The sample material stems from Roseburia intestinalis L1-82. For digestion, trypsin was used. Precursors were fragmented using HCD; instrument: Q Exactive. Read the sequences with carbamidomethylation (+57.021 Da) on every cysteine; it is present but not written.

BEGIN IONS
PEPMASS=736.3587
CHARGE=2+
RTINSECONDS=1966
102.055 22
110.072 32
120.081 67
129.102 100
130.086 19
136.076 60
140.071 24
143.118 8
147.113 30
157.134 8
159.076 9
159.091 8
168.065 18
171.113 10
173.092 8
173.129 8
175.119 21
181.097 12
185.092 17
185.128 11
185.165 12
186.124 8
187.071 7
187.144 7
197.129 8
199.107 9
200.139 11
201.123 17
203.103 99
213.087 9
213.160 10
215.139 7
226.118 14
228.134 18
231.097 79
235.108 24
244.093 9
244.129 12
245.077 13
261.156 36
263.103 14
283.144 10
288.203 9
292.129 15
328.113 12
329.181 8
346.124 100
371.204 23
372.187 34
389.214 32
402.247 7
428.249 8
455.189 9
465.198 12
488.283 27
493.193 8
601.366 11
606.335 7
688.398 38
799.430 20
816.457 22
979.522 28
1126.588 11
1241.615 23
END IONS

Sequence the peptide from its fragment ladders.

Taking the precursor at m/z 736.3587 with its charge of 2+, we get a neutral mass of 1470.703 Da.

y series | from C-terminus | start H2O + H+ (19.018):
y1 147.113: +128.095 = K
y2 261.156: +114.043 = N
y3 389.214: +128.058 = Q
y4 488.283: +99.069 = V
y5 601.366: +113.083 = L/I
y6 688.398: +87.032 = S
y7 816.457: +128.059 = Q
y8 979.522: +163.065 = Y
y9 1126.588: +147.066 = F
y10 1241.615: +115.027 = D
MH+ exceeds the last y ion by 230.10, corresponding to a gap that could be E + T, or M + V

b series, N-terminal end first, starting from the mass of a proton (1.007):
b2 231.097: +230.090 = a gap that could be E + T, or M + V
b3 346.124: +115.027 = D
b4 493.193: +147.069 = F

What the steps support is (230.090 Da)DFYQSLVQNK; they leave the rest open. I and L are not distinguished.

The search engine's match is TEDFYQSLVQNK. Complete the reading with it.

Gap 230.090 -> TE (230.090)
The peptide's calculated mass is 1470.699 Da.

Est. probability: 99%
Fragment assignments:
346.124	b3+
129.102	y1-H2O+
203.103	a2+
231.097	b2+
120.081	Imm-F
136.076	Imm-Y
688.398	y6+
261.156	y2+
372.187	y3-NH3+
389.214	y3+
147.113	y1+
979.522	y8+
488.283	y4+
235.108	int(DF-CO)
371.204	y3-H2O+
1241.615	y10+
816.457	y7+
102.055	Imm-E
799.430	y7-NH3+
130.086	y1-NH3+
228.134	int(VQ)
201.123	int(SL)
292.129	int(YQ)
263.103	int(DF)
245.077	int(ED)
185.165	int(LV-CO)
465.198	a4+
328.113	b3-H2O+
244.129	y2-NH3+
200.139	int(VQ-CO)
601.366	y5+
1126.588	y9+
213.160	int(LV)
213.087	b2-H2O+
173.129	int(SL-CO)
493.193	b4+
329.181	int(QSL)
428.249	int(QSLV)